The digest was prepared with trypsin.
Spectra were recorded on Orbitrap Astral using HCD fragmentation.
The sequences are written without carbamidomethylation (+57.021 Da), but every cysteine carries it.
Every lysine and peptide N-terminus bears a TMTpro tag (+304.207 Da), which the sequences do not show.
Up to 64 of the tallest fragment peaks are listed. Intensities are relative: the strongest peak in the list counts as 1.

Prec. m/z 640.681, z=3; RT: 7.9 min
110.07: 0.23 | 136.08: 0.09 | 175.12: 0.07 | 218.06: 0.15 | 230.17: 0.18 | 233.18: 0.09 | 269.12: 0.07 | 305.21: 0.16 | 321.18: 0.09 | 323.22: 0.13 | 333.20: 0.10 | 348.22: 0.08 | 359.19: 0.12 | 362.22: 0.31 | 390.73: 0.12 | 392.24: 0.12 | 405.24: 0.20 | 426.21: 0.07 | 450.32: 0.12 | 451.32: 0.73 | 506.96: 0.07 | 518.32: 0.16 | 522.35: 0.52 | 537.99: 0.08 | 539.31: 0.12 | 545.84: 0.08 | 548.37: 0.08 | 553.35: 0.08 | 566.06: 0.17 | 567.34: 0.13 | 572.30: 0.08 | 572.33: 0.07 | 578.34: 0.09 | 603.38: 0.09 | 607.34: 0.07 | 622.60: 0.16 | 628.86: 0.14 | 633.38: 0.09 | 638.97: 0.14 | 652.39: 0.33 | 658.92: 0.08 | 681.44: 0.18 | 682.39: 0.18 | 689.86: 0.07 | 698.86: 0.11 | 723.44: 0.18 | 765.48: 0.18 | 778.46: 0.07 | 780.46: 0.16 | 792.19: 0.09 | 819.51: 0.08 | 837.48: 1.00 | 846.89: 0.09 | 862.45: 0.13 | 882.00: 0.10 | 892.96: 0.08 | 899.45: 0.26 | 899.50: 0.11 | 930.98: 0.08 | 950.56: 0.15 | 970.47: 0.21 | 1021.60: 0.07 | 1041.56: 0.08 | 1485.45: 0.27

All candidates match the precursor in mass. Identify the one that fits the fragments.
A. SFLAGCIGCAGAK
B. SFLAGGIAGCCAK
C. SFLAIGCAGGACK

B = SFLAGGIAGCCAK. Ion matches (b and y): 7 for A, 13 for B and 6 for C.

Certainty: confident, 99%
Ions assigned:
451.32  y_1
522.35  y_2
682.39  y_3
899.45  y_5
970.47  y_6
392.24  b_1
539.31  b_2
652.39  b_3
723.44  b_4
780.46  b_5
837.48  b_6
950.56  b_7
1021.60  b_8
218.06  internal GC
305.21  cleaved tag